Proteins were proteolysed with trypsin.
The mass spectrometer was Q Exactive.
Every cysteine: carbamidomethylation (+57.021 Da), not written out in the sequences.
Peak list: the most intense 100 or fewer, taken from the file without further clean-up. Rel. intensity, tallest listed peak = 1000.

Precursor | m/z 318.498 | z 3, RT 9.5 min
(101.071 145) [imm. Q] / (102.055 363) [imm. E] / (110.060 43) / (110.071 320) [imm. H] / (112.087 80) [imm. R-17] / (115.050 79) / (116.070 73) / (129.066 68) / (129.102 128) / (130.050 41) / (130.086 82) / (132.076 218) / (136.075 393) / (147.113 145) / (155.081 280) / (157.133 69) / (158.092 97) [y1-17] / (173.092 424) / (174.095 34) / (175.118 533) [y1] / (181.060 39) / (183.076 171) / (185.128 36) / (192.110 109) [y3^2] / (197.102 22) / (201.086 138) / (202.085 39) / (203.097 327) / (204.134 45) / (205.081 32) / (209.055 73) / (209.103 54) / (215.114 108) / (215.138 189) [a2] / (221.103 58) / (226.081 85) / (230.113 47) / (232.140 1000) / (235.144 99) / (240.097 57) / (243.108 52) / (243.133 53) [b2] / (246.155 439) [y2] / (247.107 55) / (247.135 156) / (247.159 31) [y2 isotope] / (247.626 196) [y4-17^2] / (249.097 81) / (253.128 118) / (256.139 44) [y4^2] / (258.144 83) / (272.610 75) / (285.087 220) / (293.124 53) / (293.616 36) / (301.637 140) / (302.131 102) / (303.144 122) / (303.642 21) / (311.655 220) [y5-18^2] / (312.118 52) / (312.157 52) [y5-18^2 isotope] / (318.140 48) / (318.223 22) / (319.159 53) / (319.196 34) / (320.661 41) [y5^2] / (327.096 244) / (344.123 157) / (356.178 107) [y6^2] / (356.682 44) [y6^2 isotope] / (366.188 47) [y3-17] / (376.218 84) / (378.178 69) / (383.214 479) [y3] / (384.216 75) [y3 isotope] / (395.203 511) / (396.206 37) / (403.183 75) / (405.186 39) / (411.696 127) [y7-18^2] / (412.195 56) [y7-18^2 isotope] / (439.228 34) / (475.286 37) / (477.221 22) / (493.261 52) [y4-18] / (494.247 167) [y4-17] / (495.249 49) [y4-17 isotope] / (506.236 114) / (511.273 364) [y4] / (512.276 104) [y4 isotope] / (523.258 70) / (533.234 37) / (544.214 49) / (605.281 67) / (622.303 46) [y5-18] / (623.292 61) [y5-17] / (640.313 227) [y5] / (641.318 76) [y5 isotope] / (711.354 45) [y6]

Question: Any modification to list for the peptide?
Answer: No, there is none to report.

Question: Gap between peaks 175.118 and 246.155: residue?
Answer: Observed difference: 71.037. Matching residue: alanine (A). Residue mass: 71.037.

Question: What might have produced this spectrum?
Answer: IEAEQHAR - 0.99

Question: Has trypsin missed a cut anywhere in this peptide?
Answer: No missed cleavages.

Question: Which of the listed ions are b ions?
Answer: b2.